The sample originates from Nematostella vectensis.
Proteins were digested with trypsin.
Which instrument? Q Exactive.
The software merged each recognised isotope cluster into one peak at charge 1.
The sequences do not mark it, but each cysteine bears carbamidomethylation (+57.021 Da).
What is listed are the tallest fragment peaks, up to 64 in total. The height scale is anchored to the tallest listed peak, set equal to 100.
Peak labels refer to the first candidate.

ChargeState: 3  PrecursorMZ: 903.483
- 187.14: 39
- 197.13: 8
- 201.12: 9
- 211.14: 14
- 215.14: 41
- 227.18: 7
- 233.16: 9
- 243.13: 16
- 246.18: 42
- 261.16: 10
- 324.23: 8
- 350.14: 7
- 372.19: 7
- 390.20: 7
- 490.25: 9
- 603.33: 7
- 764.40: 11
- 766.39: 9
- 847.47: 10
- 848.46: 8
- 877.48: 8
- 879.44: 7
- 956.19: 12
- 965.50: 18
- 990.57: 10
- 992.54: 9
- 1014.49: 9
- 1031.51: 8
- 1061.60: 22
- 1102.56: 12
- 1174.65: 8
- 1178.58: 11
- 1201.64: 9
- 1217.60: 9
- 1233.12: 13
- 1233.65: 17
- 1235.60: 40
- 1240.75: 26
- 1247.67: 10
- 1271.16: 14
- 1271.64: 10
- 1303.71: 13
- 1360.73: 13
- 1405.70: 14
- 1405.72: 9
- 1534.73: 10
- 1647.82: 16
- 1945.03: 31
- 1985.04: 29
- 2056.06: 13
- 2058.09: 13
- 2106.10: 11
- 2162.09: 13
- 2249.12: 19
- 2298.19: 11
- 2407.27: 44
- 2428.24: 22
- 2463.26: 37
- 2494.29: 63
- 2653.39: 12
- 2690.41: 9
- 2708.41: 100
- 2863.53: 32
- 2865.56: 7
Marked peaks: {"y2 +VK": 246.18, "y4 +ED": 490.25, "y5 +I": 603.33, "y6 +Y": 766.39, "y8 +QH": 1031.51, "y9 +F": 1178.58, "y10 +G": 1235.60, "y12 +GL": 1405.72, "y13 +E": 1534.73, "y14 +L": 1647.82, "y17 +LLA": 1945.03, "y18 +I": 2058.09, "y21 +PDH": 2407.27, "y22 +S": 2494.29, "y22^2": 1247.67, "b2 +TI": 215.14, "b7": 764.40, "b8 +L": 877.48, "b9 +L": 990.57, "b10 +A": 1061.60, "b12 +LE": 1303.71, "b13 +G": 1360.73, "b19": 2106.10, "b22 +IED": 2463.26, "y8-17": 1014.49, "y10-18": 1217.60, "b2-18": 197.13, "a2": 187.14, "internal IS": 201.12, "internal IL": 227.18, "internal LE": 243.13, "internal PDH": 350.14}
Best candidate: TISPDHILLALEGLGFQHYIEDVK
Match confidence: 99%
Bonds covered: 17 of 23
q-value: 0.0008
Source protein: Protein Dr1 (NEMVEDRAFT_v1g241356, A7RXF9)
Protein's organism: Nematostella vectensis
Observed mass: 2707.427 Da
Order not fixed by the main ion series: T1-I2, P4-H6, Q17-H18, E21-D22, V23-K24